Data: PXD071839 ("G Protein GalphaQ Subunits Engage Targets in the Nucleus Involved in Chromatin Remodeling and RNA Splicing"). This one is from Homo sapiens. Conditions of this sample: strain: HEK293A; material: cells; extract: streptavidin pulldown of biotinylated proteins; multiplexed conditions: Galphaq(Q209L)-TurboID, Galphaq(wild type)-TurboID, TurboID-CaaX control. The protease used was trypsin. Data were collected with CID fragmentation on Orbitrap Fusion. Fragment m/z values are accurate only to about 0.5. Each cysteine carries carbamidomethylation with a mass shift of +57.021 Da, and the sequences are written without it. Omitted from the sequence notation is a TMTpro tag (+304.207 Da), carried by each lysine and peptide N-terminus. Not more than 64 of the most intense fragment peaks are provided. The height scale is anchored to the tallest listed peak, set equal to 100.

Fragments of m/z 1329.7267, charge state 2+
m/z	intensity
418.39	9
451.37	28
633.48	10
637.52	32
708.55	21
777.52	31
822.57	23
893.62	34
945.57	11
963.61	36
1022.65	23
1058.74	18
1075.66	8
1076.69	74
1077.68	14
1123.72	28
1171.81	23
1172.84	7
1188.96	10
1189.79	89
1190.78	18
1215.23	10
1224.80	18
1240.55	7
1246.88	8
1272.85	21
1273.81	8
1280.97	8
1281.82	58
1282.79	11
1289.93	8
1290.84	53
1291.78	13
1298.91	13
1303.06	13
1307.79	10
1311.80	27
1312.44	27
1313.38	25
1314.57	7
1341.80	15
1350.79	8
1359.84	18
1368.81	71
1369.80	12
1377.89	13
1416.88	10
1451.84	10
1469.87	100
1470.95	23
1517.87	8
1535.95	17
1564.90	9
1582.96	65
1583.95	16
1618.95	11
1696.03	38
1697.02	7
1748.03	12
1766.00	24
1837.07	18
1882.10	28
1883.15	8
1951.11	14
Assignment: not identified
Precursor neutral mass: 2657.439 Da